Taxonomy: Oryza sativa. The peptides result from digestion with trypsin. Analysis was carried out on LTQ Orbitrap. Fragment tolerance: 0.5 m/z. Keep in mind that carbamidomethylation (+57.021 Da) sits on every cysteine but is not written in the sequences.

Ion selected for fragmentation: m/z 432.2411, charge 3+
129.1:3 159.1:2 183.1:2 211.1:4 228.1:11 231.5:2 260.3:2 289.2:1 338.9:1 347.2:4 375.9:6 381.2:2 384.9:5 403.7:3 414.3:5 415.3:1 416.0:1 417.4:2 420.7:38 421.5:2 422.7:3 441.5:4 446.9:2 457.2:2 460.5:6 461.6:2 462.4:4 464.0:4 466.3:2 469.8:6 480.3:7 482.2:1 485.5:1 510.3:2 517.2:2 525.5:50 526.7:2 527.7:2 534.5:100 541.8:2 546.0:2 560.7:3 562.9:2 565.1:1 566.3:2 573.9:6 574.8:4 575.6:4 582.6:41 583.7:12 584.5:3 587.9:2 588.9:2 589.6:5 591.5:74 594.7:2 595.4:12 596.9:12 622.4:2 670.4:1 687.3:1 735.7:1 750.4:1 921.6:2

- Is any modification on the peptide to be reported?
  No modifications to list.

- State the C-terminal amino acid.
  That is lysine (K).

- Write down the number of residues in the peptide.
  The peptide is 10 residues long.

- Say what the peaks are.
  480.3: y4 | 384.9: y6²⁺ | 441.5: y7²⁺ | 534.5: y8²⁺ | 591.5: y9²⁺ | 228.1: b2 | 414.3: b3 | 129.1: y1-H2O | 211.1: b2-NH3 | 415.3: b3 13C

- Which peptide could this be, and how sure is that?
  INWLCKPVHK
Probability: 99%

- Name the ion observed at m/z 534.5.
  m/z 534.5 is assigned as y8²⁺, that is, the last 8 residues (WLCKPVHK), charge 2+.

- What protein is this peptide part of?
  Ribosomal protein L15 (OsJ_17876, B9FNL6), residues 321 to 330; number of other genes with the same peptide: 5.

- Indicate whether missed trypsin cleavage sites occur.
  None were missed.

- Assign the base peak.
  The annotation at m/z 534.5 is y8²⁺, which stands for the last 8 residues (WLCKPVHK), charge 2+.